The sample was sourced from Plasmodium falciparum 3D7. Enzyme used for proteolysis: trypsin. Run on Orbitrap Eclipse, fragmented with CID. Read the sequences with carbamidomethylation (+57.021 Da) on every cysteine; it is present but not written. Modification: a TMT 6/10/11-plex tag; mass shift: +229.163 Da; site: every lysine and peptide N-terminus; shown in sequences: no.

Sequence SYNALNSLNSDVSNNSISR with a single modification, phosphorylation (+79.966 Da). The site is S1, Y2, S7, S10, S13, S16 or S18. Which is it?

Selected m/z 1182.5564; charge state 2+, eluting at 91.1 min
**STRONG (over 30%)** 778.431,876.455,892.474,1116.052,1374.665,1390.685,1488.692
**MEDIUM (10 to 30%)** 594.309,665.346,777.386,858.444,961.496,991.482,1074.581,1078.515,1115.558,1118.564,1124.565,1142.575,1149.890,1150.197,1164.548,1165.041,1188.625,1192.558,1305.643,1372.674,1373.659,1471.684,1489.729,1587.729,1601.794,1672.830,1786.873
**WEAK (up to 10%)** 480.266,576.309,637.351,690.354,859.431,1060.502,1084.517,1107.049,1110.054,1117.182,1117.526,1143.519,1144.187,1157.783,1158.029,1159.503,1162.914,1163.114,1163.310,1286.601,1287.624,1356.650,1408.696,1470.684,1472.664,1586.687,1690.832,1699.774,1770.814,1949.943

It is S7, and not S10, that fits y10 at 1078.515, y11 at 1192.558 and y12 at 1305.643. S7, not Y2, is consistent with b4 at 665.346, b5 at 778.431 and b6 at 892.474. Modification at S7 explains b4 at 665.346, b5 at 778.431 and b6 at 892.474; modification at S1 does not. S7 is the modified position, so the peptide reads SYNALNS(ph)LNSDVSNNSISR.

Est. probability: 99%
Assignments:
576.31,y5
690.35,y6
777.39,y7
876.46,y8
991.48,y9
1078.52,y10
1192.56,y11
1305.64,y12
1586.69,y14
1699.77,y15
1770.81,y16
480.27,b2
594.31,b3
665.35,b4
778.43,b5
892.47,b6
1286.60,b9
1587.73,b12
858.44,y8-H2O
859.43,y8-NH3
1060.50,y10-H2O
1287.62,y12-H2O
1374.67,y13-H3PO4
1601.79,y15-H3PO4
1672.83,y16-H3PO4
1786.87,y17-H3PO4
1949.94,y18-H3PO4
961.50,b7-H3PO4
1074.58,b8-H3PO4
1188.63,b9-H3PO4
1390.69,b11-H3PO4
1690.83,b14-H3PO4
637.35,a4